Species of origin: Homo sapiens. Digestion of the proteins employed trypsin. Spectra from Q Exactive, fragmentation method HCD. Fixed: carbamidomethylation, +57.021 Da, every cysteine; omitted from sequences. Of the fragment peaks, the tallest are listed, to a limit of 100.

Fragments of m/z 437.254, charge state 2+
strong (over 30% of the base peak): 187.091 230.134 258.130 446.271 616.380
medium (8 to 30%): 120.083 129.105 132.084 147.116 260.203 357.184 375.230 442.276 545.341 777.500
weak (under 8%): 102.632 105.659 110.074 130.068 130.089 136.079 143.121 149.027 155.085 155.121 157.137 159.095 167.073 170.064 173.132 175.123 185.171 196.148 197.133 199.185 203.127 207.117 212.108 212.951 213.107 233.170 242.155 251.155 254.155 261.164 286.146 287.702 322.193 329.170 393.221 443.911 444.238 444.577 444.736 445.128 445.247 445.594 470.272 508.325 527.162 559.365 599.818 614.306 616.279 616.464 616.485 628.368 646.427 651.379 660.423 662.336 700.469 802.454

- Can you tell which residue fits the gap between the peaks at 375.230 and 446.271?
  The spacing comes out at 71.041. That corresponds to alanine (A), residue mass 71.037.

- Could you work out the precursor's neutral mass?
  The m/z less the proton mass (1.00728), all multiplied by 2, is 872.493 Da.

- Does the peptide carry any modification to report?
  No reportable modification.

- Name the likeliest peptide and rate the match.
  {"AWAVARLS": "high, 98%"}

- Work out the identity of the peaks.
  375.230 = y3 | 393.221 = y7-NH3++ | 446.271 = y4 | 545.341 = y5 | 616.380 = y6 | 802.454 = y7

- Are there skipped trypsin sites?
  The count is 1, after R6.